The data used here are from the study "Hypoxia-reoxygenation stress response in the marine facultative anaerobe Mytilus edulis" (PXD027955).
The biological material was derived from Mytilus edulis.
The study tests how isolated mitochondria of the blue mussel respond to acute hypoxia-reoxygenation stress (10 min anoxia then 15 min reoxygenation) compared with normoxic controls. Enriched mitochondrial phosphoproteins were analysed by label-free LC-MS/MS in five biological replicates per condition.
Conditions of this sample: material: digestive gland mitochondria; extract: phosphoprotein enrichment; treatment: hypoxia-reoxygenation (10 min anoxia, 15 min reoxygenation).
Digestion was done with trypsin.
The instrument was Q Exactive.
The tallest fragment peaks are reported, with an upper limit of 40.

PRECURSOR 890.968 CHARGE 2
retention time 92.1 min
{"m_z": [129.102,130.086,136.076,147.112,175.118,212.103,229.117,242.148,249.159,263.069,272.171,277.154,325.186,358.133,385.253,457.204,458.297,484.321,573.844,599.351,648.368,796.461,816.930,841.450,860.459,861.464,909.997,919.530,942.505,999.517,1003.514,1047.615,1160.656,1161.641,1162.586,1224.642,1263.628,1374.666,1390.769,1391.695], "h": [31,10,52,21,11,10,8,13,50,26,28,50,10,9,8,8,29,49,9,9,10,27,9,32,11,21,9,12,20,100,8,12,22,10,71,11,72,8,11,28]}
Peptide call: LYLQTYGTGNADVLPR
Confidence: near certain, 99%
Molecular formula: C80H125N21O25 | Theoretical neutral mass: 1779.9155 Da | Backbone bonds with an ion: 12 of 15 | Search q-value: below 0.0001 | Observed mass: 1779.921 Da | Order not shown by the fragments: L1-Y2, G9-A11
Annotation: 175.118 y1, 272.171 y2, 385.253 y3, 484.321 y4, 599.351 y5, 841.450 y8, 942.505 y9, 999.517 y10, 1162.586 y11, 1263.628 y12, 1391.695 y13, 277.154 b2, 1374.666 y13-NH3, 249.159 a2, 242.148 internal-LQ, 358.133 internal-GNAD, 136.076 imm(Y)